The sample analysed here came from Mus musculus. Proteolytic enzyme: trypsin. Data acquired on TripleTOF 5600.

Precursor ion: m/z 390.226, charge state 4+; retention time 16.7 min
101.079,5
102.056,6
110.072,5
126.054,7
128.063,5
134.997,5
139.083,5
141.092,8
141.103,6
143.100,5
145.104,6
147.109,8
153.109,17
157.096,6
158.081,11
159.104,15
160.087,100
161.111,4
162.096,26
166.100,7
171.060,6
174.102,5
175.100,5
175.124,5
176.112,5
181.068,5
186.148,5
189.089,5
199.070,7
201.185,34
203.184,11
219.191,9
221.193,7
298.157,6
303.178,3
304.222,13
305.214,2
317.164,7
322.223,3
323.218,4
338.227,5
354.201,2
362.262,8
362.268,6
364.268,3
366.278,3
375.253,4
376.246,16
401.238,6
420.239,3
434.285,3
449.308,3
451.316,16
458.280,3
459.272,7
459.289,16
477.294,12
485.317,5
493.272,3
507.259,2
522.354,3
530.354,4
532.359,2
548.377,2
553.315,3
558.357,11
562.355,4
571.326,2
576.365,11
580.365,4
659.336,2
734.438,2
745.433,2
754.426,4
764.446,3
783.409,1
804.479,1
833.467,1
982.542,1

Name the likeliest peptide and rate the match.
[iTRAQ8plex]-ATVVESSEK[iTRAQ8plex]
Confidence in the match: confident

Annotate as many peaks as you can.
ion	m/z
immonium E	102.056
intact tag	305.214
b1	376.246
y1-NH3	434.285
a2	449.308
y1	451.316
b2-H2O	459.289
b2	477.294
a3	548.377
b3-H2O	558.357
y2-H2O	562.355
b3	576.365
y2	580.365
y4	754.426
b5	804.479
y6	982.542

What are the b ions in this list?
b1, b2, b3 and b5.

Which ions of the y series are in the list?
y1, y2, y4 and y6.

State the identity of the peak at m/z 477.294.
m/z 477.294 is labelled b2, which refers to the first 2 residues (AT), charge 1+.

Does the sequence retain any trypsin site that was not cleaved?
It has none.